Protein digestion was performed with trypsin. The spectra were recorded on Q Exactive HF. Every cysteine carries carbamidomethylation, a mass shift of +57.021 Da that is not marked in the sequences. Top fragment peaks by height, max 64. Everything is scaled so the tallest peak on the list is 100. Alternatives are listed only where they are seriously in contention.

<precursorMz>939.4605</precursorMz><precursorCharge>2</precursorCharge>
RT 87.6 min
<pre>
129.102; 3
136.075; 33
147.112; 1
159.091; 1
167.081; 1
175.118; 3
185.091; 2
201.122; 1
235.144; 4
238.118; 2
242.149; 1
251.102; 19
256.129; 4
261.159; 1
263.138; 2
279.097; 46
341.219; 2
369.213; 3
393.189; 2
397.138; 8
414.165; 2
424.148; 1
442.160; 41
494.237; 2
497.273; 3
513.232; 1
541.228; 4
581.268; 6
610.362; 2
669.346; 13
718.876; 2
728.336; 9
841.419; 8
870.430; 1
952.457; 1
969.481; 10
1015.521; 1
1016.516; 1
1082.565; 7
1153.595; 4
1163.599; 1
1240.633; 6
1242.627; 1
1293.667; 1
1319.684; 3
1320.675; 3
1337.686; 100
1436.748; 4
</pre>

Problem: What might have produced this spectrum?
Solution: DYYVPSALQLFSTSMR
Assignment confidence: secure, 99%

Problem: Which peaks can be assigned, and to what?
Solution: {"136.075": "imm Y", "167.081": "PS-H2O internal", "175.118": "y1", "185.091": "PS internal", "235.144": "YV-CO internal", "238.118": "PSA-H2O internal", "242.149": "LQ internal", "251.102": "a2", "256.129": "PSA internal", "261.159": "LF internal", "263.138": "YV internal", "279.097": "b2", "369.213": "PSAL internal", "393.189": "y3", "414.165": "a3", "424.148": "b3-H2O", "442.160": "b3", "494.237": "y4", "497.273": "PSALQ internal", "513.232": "a4", "541.228": "b4", "581.268": "y5", "669.346": "y12^2+", "718.876": "y13^2+", "728.336": "y6", "841.419": "y7", "952.457": "y8-NH3", "969.481": "y8", "1082.565": "y9", "1153.595": "y10", "1240.633": "y11", "1319.684": "y12-H2O", "1337.686": "y12", "1436.748": "y13"}

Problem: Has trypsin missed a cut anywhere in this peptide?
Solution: None were missed.

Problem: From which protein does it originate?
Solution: Uncharacterized protein (100118531, A0A7M6UVR8), residues 411 to 426 (not unique: other genes encoding it, 1).